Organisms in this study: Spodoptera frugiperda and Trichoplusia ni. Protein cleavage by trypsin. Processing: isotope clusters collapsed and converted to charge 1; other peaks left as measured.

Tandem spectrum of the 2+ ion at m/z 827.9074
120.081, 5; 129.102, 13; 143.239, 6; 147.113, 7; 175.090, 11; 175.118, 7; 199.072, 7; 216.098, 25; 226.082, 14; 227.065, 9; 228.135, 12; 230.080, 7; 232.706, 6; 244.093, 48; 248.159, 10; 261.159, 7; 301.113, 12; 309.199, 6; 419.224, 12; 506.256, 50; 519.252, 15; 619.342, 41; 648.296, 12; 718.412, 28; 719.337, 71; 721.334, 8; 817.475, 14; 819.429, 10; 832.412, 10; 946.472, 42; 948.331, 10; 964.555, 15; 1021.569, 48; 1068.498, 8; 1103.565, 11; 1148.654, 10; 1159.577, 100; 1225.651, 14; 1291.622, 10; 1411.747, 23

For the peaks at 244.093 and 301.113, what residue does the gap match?
The gap equals 57.020 and corresponds to glycine (G), which has a residue mass of 57.021.

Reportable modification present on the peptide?
The answer is no.

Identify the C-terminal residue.
Lysine (K)

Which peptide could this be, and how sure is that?
* NEGEGFGFVVISSANK (99%)

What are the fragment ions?
147.113 y1 | 261.159 y2 | 419.224 y4 | 506.256 y5 | 619.342 y6 | 718.412 y7 | 817.475 y8 | 964.555 y9 | 1021.569 y10 | 1225.651 y12 | 1411.747 y14 | 244.093 b2 | 301.113 b3 | 129.102 y1-H2O | 226.082 b2-H2O | 227.065 b2-NH3 | 216.098 a2 | 120.081 imm F

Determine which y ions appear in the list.
y1, y2, y4, y5, y6, y7, y8, y9, y10, y12 and y14.

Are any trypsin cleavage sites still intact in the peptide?
Zero.

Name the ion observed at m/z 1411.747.
That's y14 at m/z 1411.747, in other words the last 14 residues (GEGFGFVVISSANK), charge 1+.